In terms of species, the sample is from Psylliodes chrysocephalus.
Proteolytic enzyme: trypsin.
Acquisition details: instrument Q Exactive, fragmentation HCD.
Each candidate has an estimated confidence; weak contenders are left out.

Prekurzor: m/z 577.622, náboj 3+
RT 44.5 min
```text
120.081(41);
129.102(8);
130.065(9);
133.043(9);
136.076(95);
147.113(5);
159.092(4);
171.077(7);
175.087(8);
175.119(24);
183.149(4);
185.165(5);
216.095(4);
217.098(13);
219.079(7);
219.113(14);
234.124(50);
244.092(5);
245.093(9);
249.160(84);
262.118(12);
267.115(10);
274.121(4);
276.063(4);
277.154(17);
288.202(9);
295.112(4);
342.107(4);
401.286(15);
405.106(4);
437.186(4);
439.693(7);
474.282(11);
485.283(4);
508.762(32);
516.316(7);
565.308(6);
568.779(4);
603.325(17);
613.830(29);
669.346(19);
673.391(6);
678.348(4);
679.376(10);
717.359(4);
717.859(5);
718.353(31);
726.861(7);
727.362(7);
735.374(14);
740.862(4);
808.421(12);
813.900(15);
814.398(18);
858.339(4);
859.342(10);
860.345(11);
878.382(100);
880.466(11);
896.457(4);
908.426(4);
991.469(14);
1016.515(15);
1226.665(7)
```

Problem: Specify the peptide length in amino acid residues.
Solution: Number of residues: 14.

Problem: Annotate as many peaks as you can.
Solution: imm(F) (120.081); imm(Y) (136.076); y(1) (175.119); a(2) (234.124); int(NE) (244.092); b(2)-NH3 (245.093); b(2) (262.118); y(2) (288.202); y(3) (401.286); y(8)^2+ (508.762); y(4) (516.316); y(9)^2+ (565.308); y(10)^2+ (613.830); y(11)-H2O^2+ (669.346); y(11)^2+ (678.348); y(5) (679.376); y(12)-NH3^2+ (726.861); y(12)-NH3^2+ isotope (727.362); y(12)^2+ (735.374); y(6) (808.421); y(8) (1016.515); y(10) (1226.665)

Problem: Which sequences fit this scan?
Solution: NFNEPLHAEYDLIR [99%]

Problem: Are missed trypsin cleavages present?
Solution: Missed sites: 0.

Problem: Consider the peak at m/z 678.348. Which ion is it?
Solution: m/z 678.348 is labelled y(11)^2+, which refers to the last 11 residues (EPLHAEYDLIR), charge 2+.

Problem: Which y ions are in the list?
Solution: y1, y2, y3, y4, y5, y6, y8, y9, y10, y11 and y12.

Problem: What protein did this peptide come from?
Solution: NADH dehydrogenase [ubiquinone] 1 beta subcomplex subunit 8, mitochondrial (PSYICH_LOCUS11089, A0A9P0CZ06), residues 97 to 110.